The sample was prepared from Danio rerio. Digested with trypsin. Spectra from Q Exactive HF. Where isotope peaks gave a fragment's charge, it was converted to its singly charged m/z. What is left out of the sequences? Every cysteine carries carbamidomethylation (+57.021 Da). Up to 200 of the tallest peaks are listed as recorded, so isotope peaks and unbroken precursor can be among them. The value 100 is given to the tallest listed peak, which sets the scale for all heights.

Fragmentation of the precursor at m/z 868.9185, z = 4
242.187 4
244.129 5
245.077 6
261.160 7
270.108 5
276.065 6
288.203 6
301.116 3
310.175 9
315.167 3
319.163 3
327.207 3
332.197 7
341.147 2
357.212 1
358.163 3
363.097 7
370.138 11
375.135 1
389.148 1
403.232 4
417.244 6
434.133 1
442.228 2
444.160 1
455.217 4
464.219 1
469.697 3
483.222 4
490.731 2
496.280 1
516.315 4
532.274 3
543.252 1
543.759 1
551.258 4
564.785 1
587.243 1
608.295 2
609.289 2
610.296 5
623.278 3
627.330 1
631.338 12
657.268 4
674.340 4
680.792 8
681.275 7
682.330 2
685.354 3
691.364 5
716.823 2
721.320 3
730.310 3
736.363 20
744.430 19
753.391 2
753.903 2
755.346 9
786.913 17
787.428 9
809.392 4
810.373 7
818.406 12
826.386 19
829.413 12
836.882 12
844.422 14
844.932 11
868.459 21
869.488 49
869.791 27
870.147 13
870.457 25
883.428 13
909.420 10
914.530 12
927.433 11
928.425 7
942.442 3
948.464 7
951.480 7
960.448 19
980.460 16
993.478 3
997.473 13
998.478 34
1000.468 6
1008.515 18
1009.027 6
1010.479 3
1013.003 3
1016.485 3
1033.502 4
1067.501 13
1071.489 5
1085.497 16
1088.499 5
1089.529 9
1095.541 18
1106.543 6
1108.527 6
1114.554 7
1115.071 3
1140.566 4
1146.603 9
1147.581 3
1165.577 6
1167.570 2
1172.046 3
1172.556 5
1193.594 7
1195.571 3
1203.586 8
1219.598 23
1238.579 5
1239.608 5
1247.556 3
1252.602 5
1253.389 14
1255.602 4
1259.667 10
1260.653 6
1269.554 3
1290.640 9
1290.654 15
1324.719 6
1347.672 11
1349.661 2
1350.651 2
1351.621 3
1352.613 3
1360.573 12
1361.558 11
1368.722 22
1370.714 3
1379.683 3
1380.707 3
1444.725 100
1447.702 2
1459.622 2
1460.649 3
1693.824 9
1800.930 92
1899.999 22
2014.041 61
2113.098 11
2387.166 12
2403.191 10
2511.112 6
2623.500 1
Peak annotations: 244.129 [internal DK]; 245.077 [internal DE]; 276.065 [internal CD]; 288.203 [y2]; 315.167 [a3]; 357.212 [internal LDK]; 358.163 [internal DEI]; 363.097 [internal SCD]; 375.135 [internal CDV]; 417.244 [y3]; 434.133 [internal ASCD]; 442.228 [internal NVLD]; 455.217 [b9-H2O^2]; 464.219 [b9^2]; 490.731 [b10-H2O^2]; 532.274 [y4]; 543.252 [b11^2]; 551.258 [b5]; 623.278 [b12^2]; 674.340 [y12^2]; 680.792 [b13^2]; 721.320 [b14-H2O^2]; 730.310 [b14^2]; 736.363 [y6]; 755.346 [b7]; 786.913 [y14^2]; 826.386 [b8]; 836.882 [b16^2]; 844.422 [y15^2]; 844.932 [y15^2+i]; 883.428 [y7]; 909.420 [b9-H2O]; 927.433 [b9]; 980.460 [b10-H2O]; 997.473 [y8]; 998.478 [b10]; 1067.501 [b11-H2O]; 1085.497 [b11]; 1193.594 [y10]; 1290.654 [y11]; 1347.672 [y12]; 1350.651 [y25-H2O^2]; 1360.573 [b13]; 1444.725 [y13]; 1459.622 [b14]; 1800.930 [y16]; 1899.999 [y17]; 2014.041 [y18]; 2113.098 [y19]
Peptide matches:
  VENAHGFATASCDVNVLDKPGPPVNFGFDEIR: 99%
Modified residues: only the fixed ones
Molecular formula: C153H230N42O49S
Bonds covered: 23 of 31
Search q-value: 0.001
Taxon: Danio rerio
Measured neutral mass: 3471.645 Da
Order not fixed by the main ion series: V1-H5, G6-F7, P23-V24, G27-F28, I31-R32